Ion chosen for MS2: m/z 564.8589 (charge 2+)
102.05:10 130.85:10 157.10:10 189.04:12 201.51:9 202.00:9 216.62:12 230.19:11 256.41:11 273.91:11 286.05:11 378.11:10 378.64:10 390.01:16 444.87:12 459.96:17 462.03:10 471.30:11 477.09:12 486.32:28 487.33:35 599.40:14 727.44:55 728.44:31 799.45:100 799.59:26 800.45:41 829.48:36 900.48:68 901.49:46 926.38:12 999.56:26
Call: LVTRIQTAVK
Estimated confidence: secure, 99%
PTMs: none; Elemental formula: C50H93N15O14; Error: +0.5 ppm; Bonds covered: 3 of 9; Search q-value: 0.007; Organism: Escherichia coli
Fragment assignments: c_4 = 487.33 | z_7 = 799.45 | c_7 = 829.48 | z_8 or c_8 = 900.48 | z_9 or c_9 = 999.56

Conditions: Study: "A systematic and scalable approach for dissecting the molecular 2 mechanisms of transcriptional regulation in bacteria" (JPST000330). The sample is from Escherichia coli. enzyme=trypsin. Acquired on LTQ Orbitrap Elite with ETD. Fragment masses are of low resolution, good to about 0.5 m/z.